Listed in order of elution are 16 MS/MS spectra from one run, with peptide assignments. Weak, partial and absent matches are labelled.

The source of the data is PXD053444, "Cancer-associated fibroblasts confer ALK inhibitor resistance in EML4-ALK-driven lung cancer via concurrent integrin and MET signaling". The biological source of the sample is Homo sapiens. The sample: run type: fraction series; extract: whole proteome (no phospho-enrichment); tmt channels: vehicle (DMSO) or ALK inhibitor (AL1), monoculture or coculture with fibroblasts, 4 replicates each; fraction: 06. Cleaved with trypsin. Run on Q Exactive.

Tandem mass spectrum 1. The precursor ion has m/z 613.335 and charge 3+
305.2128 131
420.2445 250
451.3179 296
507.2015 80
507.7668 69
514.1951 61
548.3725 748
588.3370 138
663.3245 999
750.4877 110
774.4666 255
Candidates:
1) [TMTpro]-DQDSRSAPEPK[TMTpro], 0.99
Annotated peaks: 451.3179 is y1; 548.3725 is y2; 774.4666 is y4; 588.3370 is y8^2+; 420.2445 is b1; 663.3245 is b3; 305.2128 is whole tag

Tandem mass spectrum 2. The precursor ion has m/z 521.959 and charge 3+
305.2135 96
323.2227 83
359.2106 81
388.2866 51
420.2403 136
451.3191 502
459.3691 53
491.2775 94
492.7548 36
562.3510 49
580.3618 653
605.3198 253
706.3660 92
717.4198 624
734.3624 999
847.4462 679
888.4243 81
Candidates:
1) [TMTpro]-DANEIHEK[TMTpro], 0.99
Annotated peaks: 451.3191 is y1; 580.3618 is y2; 717.4198 is y3; 359.2106 is y3^2+; 420.2403 is b1; 491.2775 is b2; 605.3198 is b3; 734.3624 is b4; 847.4462 is b5; 492.7548 is b6^2+; 562.3510 is y2-H2O; 706.3660 is a4; 305.2135 is whole tag

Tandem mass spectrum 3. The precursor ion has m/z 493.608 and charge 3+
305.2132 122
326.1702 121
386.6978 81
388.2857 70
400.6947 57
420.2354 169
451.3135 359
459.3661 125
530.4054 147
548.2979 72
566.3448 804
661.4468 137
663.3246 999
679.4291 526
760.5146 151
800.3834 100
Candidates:
1) [TMTpro]-DQDHLDK[TMTpro], 0.99
Annotated peaks: 451.3135 is y1; 566.3448 is y2; 679.4291 is y3; 420.2354 is b1; 548.2979 is b2; 663.3246 is b3; 800.3834 is b4; 400.6947 is b4^2+; 305.2132 is whole tag

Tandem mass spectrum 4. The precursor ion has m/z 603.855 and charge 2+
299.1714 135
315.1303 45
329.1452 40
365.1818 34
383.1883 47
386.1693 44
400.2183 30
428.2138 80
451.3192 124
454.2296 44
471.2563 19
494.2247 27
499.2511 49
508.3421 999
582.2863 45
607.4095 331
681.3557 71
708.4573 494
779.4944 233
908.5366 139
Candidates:
1) [Acetyl]-NGLATSLGK[TMTpro], 0.45
2) [Acetyl]-NGLTASLGK[TMTpro], 0.10
Two adjacent residues could be the other way round.
Annotated peaks (first sequence): 451.3192 is y1; 508.3421 is y2; 708.4573 is y4; 499.2511 is b5; 681.3557 is b7-H2O; 299.1714 is a3; 471.2563 is a5

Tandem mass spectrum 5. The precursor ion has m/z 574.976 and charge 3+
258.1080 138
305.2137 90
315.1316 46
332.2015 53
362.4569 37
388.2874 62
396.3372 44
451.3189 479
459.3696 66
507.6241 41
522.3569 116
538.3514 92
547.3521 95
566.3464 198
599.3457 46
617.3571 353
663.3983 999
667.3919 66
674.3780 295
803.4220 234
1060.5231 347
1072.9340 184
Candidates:
1) [TMTpro]-GPSAGEQEPDK[TMTpro], 0.99
Annotated peaks: 451.3189 is y1; 566.3464 is y2; 663.3983 is y3; 332.2015 is y3^2+; 617.3571 is b4; 674.3780 is b5; 803.4220 is b6; 1060.5231 is b8; 599.3457 is b4-H2O; 258.1080 is EQ internal; 315.1316 is GEQ internal; 305.2137 is whole tag

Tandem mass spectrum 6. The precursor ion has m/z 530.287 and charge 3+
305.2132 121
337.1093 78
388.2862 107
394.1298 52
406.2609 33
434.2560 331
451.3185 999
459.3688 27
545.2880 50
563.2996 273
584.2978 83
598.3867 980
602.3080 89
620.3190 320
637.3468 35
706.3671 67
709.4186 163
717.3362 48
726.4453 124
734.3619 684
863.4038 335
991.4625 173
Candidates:
1) [TMTpro]-EEGNEQFK[TMTpro], 0.99
Annotated peaks: 451.3185 is y1; 598.3867 is y2; 726.4453 is y3; 434.2560 is b1; 563.2996 is b2; 620.3190 is b3; 734.3619 is b4; 863.4038 is b5; 991.4625 is b6; 709.4186 is y3-NH3; 545.2880 is b2-H2O; 602.3080 is b3-H2O; 717.3362 is b4-NH3; 406.2609 is a1; 706.3671 is a4; 305.2132 is whole tag

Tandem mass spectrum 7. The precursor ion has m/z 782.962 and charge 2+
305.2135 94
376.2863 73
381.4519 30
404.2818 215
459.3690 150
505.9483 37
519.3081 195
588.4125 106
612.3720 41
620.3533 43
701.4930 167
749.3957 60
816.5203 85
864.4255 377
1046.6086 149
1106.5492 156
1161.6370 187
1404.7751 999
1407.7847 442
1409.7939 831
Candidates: no peptide assigned

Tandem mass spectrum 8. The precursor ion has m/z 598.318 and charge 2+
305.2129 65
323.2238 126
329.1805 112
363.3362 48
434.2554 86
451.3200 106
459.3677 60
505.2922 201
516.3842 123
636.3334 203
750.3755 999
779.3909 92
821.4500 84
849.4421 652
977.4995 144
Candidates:
1) [TMTpro]-EAMNVQTV, 0.90
Annotated peaks: 434.2554 is b1; 505.2922 is b2; 636.3334 is b3; 750.3755 is b4; 849.4421 is b5; 977.4995 is b6; 329.1805 is y3-H2O; 821.4500 is a5; 305.2129 is whole tag

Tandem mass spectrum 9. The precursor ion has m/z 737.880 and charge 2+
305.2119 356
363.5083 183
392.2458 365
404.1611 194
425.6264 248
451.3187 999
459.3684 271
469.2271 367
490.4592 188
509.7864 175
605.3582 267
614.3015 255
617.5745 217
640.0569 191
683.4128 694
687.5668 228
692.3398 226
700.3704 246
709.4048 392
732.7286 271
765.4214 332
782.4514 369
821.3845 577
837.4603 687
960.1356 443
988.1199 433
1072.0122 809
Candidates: not identified

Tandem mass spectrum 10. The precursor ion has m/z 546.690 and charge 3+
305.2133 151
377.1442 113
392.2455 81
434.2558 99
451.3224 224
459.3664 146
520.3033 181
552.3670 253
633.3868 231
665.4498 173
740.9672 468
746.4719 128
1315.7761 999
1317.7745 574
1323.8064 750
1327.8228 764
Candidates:
1) [TMTpro]-SQLIARLTK[TMTpro], 0.99
Annotated peaks: 451.3224 is y1; 552.3670 is y2; 665.4498 is y3; 392.2455 is b1; 520.3033 is b2; 633.3868 is b3; 746.4719 is b4; 305.2133 is whole tag

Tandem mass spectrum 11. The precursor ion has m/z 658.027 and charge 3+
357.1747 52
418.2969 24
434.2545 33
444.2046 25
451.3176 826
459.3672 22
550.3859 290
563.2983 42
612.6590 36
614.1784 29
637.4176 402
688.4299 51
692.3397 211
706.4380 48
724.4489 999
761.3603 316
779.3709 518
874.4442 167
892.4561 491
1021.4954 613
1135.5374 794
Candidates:
1) [TMTpro]-EEESLENISSVK[TMTpro], 0.99
Annotated peaks: 451.3176 is y1; 550.3859 is y2; 637.4176 is y3; 724.4489 is y4; 434.2545 is b1; 563.2983 is b2; 692.3397 is b3; 779.3709 is b4; 892.4561 is b5; 1021.4954 is b6; 1135.5374 is b7; 706.4380 is y4-H2O; 761.3603 is b4-H2O; 874.4442 is b5-H2O; 357.1747 is LEN internal; 444.2046 is SLEN internal

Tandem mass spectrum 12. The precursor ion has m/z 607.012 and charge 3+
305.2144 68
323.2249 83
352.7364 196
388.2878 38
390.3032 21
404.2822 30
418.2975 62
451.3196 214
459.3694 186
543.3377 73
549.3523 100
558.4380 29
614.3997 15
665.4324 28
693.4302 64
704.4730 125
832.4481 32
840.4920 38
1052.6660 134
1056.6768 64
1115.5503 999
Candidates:
1) [TMTpro]-LQFFC[Carbamidomethyl]DPRK[TMTpro], 0.95
Annotated peaks: 451.3196 is y1; 704.4730 is y3; 352.7364 is y3^2+; 418.2975 is b1; 693.4302 is b3; 840.4920 is b4; 1115.5503 is b6; 390.3032 is a1; 665.4324 is a3; 305.2144 is whole tag

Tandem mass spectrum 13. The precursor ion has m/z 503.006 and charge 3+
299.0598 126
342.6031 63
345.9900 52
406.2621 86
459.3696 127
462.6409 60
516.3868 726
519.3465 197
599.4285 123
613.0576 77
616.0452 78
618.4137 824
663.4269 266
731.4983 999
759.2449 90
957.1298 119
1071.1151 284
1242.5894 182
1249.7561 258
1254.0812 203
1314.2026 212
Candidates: no peptide assigned

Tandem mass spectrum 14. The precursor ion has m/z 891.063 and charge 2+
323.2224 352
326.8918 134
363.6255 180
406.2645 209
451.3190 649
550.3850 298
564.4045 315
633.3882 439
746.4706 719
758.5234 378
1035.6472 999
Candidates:
1) [TMTpro]-TVAGIPNFILK[TMTpro], 0.90
Annotated peaks: 451.3190 is y1; 564.4045 is y2; 1035.6472 is y6; 406.2645 is b1; 633.3882 is b4; 746.4706 is b5

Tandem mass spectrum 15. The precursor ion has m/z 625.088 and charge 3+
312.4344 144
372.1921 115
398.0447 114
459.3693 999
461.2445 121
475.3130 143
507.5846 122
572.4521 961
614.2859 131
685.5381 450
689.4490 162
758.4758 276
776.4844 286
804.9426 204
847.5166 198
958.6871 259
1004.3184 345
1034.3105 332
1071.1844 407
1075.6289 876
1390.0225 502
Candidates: unknown

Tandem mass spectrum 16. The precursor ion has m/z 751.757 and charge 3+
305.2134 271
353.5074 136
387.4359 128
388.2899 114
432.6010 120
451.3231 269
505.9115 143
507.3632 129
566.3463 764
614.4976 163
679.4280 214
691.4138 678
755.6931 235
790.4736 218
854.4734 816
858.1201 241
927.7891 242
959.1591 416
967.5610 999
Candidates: none found